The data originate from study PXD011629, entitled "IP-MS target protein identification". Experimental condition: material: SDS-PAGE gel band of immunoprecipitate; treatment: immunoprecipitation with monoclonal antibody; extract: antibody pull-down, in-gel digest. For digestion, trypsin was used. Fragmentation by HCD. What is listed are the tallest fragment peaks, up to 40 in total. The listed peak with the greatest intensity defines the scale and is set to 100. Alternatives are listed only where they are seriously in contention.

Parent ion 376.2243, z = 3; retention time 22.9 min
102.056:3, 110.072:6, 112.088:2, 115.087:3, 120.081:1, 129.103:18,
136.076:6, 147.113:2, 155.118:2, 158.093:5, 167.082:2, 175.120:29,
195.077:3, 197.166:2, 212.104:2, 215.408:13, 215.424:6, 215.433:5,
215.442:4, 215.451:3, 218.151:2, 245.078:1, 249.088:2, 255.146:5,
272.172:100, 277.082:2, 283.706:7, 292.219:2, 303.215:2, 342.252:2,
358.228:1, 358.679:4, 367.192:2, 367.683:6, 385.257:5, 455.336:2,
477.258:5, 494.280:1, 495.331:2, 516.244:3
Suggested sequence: KIKAAVEDPR
Probability: 0.90
Modifications: none; Error: +0.4 ppm; Matched intensity: 55%; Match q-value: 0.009; Precursor neutral mass: 1125.651 Da
Assignments: [(102.056, "immonium E"), (112.088, "immonium R-NH3"), (158.093, "y1-NH3"), (175.120, "y1"), (245.078, "int. ED"), (255.146, "y2-NH3"), (272.172, "y2"), (495.331, "b5-NH3"), (516.244, "y4")]